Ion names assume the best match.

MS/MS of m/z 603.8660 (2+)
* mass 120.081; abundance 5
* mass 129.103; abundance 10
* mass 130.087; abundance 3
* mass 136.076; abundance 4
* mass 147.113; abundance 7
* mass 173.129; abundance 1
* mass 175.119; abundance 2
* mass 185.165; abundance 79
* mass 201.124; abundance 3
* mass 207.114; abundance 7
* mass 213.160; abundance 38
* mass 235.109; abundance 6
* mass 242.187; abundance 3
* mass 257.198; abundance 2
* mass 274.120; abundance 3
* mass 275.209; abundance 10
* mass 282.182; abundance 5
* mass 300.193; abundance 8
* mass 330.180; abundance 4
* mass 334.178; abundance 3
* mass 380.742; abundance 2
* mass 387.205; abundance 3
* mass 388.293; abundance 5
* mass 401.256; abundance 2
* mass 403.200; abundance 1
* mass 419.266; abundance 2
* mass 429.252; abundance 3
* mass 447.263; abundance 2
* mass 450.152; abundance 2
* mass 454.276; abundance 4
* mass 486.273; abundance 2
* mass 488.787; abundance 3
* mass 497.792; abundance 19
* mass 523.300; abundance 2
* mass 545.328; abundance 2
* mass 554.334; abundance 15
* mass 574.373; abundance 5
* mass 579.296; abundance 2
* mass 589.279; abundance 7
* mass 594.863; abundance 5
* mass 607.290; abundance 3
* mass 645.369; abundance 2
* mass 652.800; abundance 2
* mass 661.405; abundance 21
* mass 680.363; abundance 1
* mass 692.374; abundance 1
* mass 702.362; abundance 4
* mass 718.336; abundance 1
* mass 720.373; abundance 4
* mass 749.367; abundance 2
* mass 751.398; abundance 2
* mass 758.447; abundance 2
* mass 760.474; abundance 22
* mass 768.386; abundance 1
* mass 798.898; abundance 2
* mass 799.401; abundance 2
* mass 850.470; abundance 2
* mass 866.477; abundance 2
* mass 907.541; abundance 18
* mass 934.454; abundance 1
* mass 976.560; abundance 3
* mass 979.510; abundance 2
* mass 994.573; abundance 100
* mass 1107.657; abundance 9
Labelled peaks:
147.11: y1
275.21: y2
388.29: y3
574.37: y4
661.41: y5
760.47: y6
380.74: y6^2
907.54: y7
454.28: y7^2
994.57: y8
497.79: y8^2
1107.66: y9
554.33: y9^2
213.16: b2
300.19: b3
447.26: b4
129.10: y1-H2O
130.09: y1-NH3
257.20: y2-H2O
976.56: y8-H2O
488.79: y8-H2O^2
545.33: y9-H2O^2
282.18: b3-H2O
429.25: b4-H2O
185.17: a2
419.27: a4
594.86: parent-H2O^2
173.13: internal LS-CO
201.12: internal LS
207.11: internal SF-CO
235.11: internal SF
242.19: internal IK
274.12: internal SW
334.18: internal SFV
387.21: internal SWI
486.27: internal VSWI
120.08: F immonium
ID: VLSFVSWIKK
Assignment confidence: high, 99%
Competing matches: -
Mass error: +0.2 ppm | Backbone bonds with an ion: 9 of 9 | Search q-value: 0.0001 | From protein: Granzyme C (Gzmc, P08882) | Location: 234-243 | Residues whose order the peaks leave open: none

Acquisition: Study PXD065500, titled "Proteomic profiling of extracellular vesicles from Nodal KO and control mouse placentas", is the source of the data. Sample from Mus musculus. The sample: material: placental extracellular vesicles; time: embryonic day 10.5; extract: size exclusion chromatography EVs, gel band. Peptides were generated by digestion with trypsin. Acquired on Orbitrap Fusion.